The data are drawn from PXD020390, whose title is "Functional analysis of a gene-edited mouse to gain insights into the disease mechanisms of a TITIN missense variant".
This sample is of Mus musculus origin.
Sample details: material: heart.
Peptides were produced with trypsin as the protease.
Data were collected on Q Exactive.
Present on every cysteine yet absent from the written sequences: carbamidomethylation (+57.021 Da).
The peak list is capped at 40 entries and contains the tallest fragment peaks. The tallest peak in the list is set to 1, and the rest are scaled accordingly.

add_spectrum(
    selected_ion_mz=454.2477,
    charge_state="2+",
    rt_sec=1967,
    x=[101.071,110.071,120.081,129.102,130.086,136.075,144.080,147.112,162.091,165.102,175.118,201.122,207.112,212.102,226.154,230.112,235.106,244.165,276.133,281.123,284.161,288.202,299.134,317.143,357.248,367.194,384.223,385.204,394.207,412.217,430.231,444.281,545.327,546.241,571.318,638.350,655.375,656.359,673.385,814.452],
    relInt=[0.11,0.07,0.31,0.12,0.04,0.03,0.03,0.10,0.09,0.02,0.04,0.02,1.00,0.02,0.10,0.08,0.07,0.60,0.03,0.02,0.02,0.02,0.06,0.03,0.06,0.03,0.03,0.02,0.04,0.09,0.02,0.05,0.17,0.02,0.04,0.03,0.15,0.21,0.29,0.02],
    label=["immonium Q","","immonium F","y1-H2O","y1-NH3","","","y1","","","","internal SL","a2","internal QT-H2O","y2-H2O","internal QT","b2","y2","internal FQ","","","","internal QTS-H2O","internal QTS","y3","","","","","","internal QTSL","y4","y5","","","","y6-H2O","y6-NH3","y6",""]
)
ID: SFQTSLPK
Match confidence: 99%
Modifications: none
Calculated monoisotopic mass: 906.4811 Da
Matched intensity: 85%
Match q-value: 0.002
Species: Mus musculus
Observed mass: 906.481 Da
Specificity: one end was not made by the enzyme
Stretches of unproven order: S1-F2